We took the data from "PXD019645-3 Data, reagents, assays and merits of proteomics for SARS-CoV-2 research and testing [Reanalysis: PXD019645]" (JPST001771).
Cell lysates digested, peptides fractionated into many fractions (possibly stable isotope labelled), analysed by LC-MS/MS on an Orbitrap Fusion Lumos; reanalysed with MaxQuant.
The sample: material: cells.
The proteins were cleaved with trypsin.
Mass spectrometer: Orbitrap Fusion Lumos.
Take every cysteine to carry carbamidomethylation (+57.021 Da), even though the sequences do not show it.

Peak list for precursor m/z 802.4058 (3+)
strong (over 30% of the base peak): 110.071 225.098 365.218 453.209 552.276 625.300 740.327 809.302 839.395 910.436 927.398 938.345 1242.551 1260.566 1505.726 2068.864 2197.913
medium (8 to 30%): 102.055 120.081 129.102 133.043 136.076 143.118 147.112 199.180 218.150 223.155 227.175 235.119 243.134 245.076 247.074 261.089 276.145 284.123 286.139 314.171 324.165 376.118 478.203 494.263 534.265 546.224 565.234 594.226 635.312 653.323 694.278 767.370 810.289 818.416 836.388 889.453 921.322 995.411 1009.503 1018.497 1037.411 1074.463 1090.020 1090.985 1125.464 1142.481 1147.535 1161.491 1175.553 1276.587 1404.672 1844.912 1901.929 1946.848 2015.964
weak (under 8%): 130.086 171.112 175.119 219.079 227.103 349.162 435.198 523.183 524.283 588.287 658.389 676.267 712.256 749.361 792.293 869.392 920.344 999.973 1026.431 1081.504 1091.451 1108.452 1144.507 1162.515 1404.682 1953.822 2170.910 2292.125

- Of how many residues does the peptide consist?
  20 residues in total.

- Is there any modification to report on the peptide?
  Modifications to report: none.

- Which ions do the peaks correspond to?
  175.12	y1+ +R
658.39	y5+
818.42	y6+ +C
889.45	y7+ +A
1018.50	y8+ +E
1147.54	y9+ +E
1276.59	y10+ +E
1404.68	y11+ +K
1505.73	y12+ +T
1844.91	y15+ +PEI
1901.93	y16+ +G
2015.96	y17+ +N
1090.02	y18++ +Y
2292.13	y19+ +L
227.18	b2+ +IL
999.97	y17-NH3++
1081.50	y18-NH3++
199.18	a2+
102.06	E immonium
133.04	C(cam) immonium
136.08	Y immonium

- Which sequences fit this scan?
  ILYNGPEITKEEEACQELLR, probability 0.99

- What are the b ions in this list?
  b2.

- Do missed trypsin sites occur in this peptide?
  1 in total, after K10.